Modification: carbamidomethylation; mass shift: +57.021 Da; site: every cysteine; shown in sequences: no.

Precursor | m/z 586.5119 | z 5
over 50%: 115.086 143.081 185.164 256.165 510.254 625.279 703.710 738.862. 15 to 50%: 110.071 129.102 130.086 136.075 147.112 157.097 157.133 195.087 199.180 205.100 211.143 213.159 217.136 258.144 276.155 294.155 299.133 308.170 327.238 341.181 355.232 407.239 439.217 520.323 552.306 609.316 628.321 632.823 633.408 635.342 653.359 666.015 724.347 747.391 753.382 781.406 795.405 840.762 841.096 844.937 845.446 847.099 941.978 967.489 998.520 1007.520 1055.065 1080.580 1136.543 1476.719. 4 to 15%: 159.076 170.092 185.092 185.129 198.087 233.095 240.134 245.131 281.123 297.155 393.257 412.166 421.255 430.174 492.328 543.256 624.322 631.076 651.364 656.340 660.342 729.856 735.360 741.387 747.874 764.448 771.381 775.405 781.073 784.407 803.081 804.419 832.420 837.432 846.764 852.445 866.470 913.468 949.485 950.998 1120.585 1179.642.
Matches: {"AALVGGTTMIIGHVLPDKETSLVDAYEK": 0.99}
Theoretical neutral mass: 2927.5314 Da
Error: -2.8 ppm
Share of listed intensity explained: 65%
Source protein: Dihydropyrimidinase-related protein 5 (DPYSL5, Q9BPU6)
Neutral mass: 2927.523 Da
Annotation:
256.165  b3
625.279  y5
185.164  int LV-CO
738.862  y13-H2O^2+
510.254  y4
143.081  b2
115.086  a2
795.405  y14-H2O^2+
129.102  y1-H2O
941.978  y17-H2O^2+
724.347  y6
407.239  int IGHV
998.520  y18-H2O^2+
211.143  int LP
157.097  int VG
213.159  int LV
294.155  int GHV
258.144  y2-H2O
439.217  y3
276.155  y2
136.075  imm. Y
147.112  y1
217.136  int MI-CO
653.359  b8-H2O
1476.719  y13-H2O
1136.543  y10-H2O
308.170  int IGH
327.238  a4
355.232  b4
632.823  y11-H2O^2+
195.087  int GH
1007.520  y18^2+
635.342  b19^3+
341.181  int PDK
1055.065  y19-H2O^2+
110.071  imm. H
844.937  y15-H2O^2+
205.100  int TM-CO
157.133  int AL-CO
130.086  y1-NH3
233.095  int TM
185.129  int AL
245.131  int MI
747.874  y13^2+
913.468  y16-H2O^2+
837.432  y7
421.255  int IIGH
1120.585  y20-H2O^2+
784.407  b9-H2O
159.076  int GT

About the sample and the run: In terms of species, the sample is from Homo sapiens. Proteins were digested with trypsin. Fragmentation mode: HCD.